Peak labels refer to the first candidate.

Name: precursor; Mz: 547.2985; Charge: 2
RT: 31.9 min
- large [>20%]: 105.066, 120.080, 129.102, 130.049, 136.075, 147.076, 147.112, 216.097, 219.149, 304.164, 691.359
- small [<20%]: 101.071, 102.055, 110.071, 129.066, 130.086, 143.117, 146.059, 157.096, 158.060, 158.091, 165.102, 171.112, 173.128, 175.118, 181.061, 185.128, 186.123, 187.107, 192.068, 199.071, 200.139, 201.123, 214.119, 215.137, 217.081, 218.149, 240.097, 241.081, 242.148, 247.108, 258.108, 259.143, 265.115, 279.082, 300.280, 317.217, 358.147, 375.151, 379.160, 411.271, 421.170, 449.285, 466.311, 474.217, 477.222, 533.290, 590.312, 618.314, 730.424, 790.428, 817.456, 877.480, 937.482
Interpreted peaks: 120.08 = immonium F, 129.10 = a2, 691.36 = y7, 147.11 = y1, 304.16 = b3, 590.31 = y6, 790.43 = y8, 201.12 = y2-NH3, 102.06 = immonium E, 218.15 = y2, 130.09 = y1-NH3, 171.11 = internal-VA, 143.12 = internal-VA-CO, 157.10 = b2, 199.07 = internal-SE-H2O, 317.22 = y3, 217.08 = internal-SE, 533.29 = y5, 200.14 = y2-H2O, 375.15 = internal-TGSE
Peptide: GVFVTGSEVAK (prob. 99%)
Theoretical neutral mass: 1092.5815 Da; Backbone bonds with an ion: 8 of 10; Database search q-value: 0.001

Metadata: Protease: trypsin. Analysis was carried out on Q Exactive HF-X.